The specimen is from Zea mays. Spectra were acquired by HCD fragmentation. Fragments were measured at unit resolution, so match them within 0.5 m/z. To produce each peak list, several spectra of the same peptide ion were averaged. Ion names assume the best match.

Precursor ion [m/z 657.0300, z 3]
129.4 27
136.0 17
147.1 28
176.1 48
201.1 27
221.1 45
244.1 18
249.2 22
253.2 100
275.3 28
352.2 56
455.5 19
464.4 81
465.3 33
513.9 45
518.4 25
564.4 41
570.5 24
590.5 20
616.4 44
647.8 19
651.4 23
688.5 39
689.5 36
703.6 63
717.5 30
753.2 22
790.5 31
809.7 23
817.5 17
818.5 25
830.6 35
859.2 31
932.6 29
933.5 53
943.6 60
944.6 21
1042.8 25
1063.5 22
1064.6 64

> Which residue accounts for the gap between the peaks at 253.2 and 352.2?
The separation is 99.0, consistent with valine (V) at residue mass 99.1.

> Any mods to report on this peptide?
No, none to report.

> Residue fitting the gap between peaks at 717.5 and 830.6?
The gap comes to 113.1. The residue that fits is leucine or isoleucine (L/I), residue mass 113.1.

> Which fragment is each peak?
147.1 -> y1 +K | 275.3 -> y2 +K | 616.4 -> y5 +PED | 717.5 -> y6 +T | 830.6 -> y7 +L | 943.6 -> y8 +L | 1042.8 -> y9 +V | 590.5 -> y10^2 +H | 703.6 -> y12^2 +PE | 753.2 -> y13^2 +V | 809.7 -> y14^2 +L | 859.2 -> y15^2 +V | 253.2 -> b2 +DH | 352.2 -> b3 +V | 564.4 -> b5 +LV | 464.4 -> b8^2 +PEH | 513.9 -> b9^2 +V | 570.5 -> b10^2 +L | 455.5 -> b8-H2O^2 | 790.5 -> b7 or b14^2 | 651.4 -> precursor-H2O^3 | 944.6 -> y8 M+1

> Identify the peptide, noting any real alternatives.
{"DHVLVPEHVLLTPEDKK": 0.99}